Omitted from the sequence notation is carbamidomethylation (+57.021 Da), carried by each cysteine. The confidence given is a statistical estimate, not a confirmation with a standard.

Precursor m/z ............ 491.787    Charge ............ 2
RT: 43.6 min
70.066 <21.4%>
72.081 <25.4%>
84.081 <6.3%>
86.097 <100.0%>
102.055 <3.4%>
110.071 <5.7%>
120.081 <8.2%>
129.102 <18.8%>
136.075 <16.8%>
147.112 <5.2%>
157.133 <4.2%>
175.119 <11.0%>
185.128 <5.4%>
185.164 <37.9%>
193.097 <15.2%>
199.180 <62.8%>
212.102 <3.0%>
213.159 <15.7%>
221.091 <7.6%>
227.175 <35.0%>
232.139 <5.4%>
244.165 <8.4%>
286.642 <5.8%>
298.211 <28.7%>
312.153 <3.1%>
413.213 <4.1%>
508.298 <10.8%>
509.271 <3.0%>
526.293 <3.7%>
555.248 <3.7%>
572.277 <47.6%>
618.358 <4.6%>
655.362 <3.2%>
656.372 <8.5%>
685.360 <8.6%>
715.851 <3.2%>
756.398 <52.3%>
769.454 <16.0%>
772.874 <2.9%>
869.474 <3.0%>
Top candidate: IIALPNEGR (99%)
Calculated monoisotopic mass: 981.5607 Da | Bonds covered: 6 of 8 | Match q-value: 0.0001 | Measured neutral mass: 981.559 Da | Order taken from the database: P5-E7
Ion assignments: 175.12 y1, 232.14 y2, 572.28 y5, 286.64 y5^2, 685.36 y6, 756.40 y7, 869.47 y8, 227.18 b2, 298.21 b3, 555.25 y5-NH3, 199.18 a2, 157.13 internal IA-CO, 185.13 internal IA, 212.10 internal PN, 70.07 imm(P), 86.10 imm(L/I), 102.06 imm(E)

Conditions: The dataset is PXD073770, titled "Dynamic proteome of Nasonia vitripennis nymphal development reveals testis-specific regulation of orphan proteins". Organism of origin: Nasonia vitripennis. Digestion: trypsin. Acquisition was done on Q Exactive HF.